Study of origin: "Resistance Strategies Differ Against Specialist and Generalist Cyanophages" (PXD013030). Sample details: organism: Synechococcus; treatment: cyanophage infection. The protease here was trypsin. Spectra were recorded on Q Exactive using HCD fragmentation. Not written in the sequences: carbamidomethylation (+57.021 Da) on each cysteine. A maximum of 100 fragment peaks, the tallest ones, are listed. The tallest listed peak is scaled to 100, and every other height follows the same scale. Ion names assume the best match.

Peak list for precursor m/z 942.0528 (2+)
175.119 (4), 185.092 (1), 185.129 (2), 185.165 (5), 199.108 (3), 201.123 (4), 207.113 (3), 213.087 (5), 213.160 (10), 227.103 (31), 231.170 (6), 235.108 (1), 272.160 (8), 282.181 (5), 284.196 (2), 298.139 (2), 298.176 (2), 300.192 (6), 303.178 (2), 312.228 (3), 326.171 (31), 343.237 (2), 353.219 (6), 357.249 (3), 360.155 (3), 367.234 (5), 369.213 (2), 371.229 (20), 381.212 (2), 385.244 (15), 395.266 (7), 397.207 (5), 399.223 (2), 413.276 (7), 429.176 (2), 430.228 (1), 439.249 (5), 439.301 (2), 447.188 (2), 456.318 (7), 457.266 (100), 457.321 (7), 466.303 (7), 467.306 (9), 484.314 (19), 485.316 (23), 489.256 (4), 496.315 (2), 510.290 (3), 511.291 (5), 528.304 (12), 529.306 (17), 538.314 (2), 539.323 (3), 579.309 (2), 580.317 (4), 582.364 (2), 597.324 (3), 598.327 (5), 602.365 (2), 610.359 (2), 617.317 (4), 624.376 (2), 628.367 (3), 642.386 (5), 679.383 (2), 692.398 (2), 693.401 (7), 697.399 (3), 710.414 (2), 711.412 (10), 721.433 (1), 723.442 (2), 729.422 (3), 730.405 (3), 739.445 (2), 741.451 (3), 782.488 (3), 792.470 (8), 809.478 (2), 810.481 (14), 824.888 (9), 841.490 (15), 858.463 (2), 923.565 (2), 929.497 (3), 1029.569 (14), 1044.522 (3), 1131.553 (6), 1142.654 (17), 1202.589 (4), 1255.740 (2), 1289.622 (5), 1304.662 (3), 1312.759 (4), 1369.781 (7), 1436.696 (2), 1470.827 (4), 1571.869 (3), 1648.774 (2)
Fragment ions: 175.119 (y1), 602.365 (y5), 841.490 (y8), 1029.569 (y10), 1142.654 (y11), 1255.740 (y12), 1312.759 (y13), 1369.781 (y14), 1470.827 (y15), 1571.869 (y16), 213.160 (b2), 312.228 (b3), 413.276 (b4), 628.367 (b7), 741.451 (b8), 395.266 (b4-H2O), 496.315 (b5-H2O), 610.359 (b7-H2O), 723.442 (b8-H2O), 923.565 (b10-H2O), 185.165 (a2)
Putative peptide: VIVTTGGILSTPAASNLIR
Estimated confidence: 99%
Other contenders: none found
Modifications: none; Error: +1.2 ppm; Intensity explained: 18%; Bond coverage: 11 of 18; Measured neutral mass: 1882.091 Da; Stretches of unproven order: V1-I2, S10-T11, P12-A14, S15-I18